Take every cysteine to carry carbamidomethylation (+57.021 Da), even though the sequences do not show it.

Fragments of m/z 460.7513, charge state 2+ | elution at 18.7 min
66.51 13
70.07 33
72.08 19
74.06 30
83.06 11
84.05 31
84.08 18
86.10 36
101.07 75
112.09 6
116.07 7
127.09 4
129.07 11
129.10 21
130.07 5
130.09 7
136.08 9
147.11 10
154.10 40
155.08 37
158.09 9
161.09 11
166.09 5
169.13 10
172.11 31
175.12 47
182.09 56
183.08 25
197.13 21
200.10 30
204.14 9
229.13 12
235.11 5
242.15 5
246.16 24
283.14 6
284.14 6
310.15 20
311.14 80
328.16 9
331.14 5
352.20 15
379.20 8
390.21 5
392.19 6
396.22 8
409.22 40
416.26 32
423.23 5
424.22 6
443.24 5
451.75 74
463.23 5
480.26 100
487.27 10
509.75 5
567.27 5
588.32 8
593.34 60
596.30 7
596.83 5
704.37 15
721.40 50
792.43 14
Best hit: QAQIAYAR
Certainty: 99%
Lower-ranked matches: none
Mods: none; Precursor error: +0.5 ppm; Share of listed intensity explained: 66%; Bond coverage: 7 of 7; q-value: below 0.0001; Protein match: Bifunctional purine biosynthesis protein PurH (purH, A1B5K8); Order not fixed by the main ion series: none
What each peak is: 175.12 (y1) | 246.16 (y2) | 409.22 (y3) | 480.26 (y4) | 593.34 (y5) | 721.40 (y6) | 792.43 (y7) | 200.10 (b2) | 328.16 (b3) | 158.09 (y1-NH3) | 229.13 (y2-NH3) | 392.19 (y3-NH3) | 463.23 (y4-NH3) | 704.37 (y6-NH3) | 182.09 (b2-H2O) | 183.08 (b2-NH3) | 310.15 (b3-H2O) | 311.14 (b3-NH3) | 423.23 (b4-H2O) | 424.22 (b4-NH3) | 101.07 (a1) | 172.11 (a2) | 451.75 (parent-H2O++) | 235.11 (AY internal) | 242.15 (QI internal) | 84.05 (imm. Q-NH3) | 86.10 (imm. L/I) | 112.09 (imm. R-NH3) | 136.08 (imm. Y)

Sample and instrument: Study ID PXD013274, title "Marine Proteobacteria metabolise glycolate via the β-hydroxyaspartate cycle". Sample: Paracoccus denitrificans PD1222. Protein digestion was performed with trypsin. Note that the instrument was Q Exactive.